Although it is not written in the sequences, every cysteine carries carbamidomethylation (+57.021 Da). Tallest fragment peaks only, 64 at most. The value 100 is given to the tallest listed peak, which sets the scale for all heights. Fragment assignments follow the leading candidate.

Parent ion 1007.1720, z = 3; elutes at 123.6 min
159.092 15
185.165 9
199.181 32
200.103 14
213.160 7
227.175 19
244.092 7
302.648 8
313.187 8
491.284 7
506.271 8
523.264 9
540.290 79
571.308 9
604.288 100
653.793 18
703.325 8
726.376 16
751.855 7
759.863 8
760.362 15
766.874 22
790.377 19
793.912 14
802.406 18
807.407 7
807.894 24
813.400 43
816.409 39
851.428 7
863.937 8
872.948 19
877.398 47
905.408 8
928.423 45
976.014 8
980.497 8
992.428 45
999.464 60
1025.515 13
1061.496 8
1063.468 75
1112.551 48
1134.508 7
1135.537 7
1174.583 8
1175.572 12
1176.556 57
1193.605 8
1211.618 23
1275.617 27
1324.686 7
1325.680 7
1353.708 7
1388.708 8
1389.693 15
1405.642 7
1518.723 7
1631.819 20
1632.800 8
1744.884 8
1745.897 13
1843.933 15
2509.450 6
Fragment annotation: 604.29: y5; 302.65: y5++; 790.38: y6 +W; 877.40: y7 +S; 992.43: y8 +D; 1063.47: y9 +A; 1176.56: y10 +I; 1275.62: y11 +V; 1388.71: y12 +L; 227.18: b2 +LL; 571.31: b5 +TNE; 766.87: b15++; 1631.82: b16 +V; 816.41: b16++; 1744.88: b17 +L; 872.95: b17++; 1843.93: b18 +V; 540.29: y5-CH4SO; 813.40: y7-CH4SO; 928.42: y8-CH4SO; 999.46: y9-CH4SO; 1112.55: y10-CH4SO; 1211.62: y11-CH4SO; 980.50: b9-H2O; 1174.58: b11-H2O; 1175.57: b11-NH3; 807.41: b16-H2O++; 807.89: b16-NH3++; 863.94: b17-H2O++; 199.18: a2; 185.17: internal VL-CO; 213.16: internal VL; 244.09: internal NE; 159.09: imm W; 1745.90: b17 M+1
Candidate peptides: {"LLTNEGQEIHGPGEGVLVIADSWPGQM(ox)R": "90%"}
Calculated monoisotopic mass: 3018.4869 Da
Precursor mass error: +2.4 ppm
Explained intensity: 78%
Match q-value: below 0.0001
Protein match: Acetyl-coenzyme A synthetase (acsA, Q6MNF1)
Location: 445-472
Organism: Bdellovibrio bacteriovorus

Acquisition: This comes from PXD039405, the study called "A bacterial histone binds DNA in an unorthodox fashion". The sample: organism: Bdellovibrio bacteriovorus; material: cells; extract: whole cell extract; method: Q Exactive, HCD, 120 min gradient. Proteolysis was carried out with trypsin. Fragmentation used: HCD.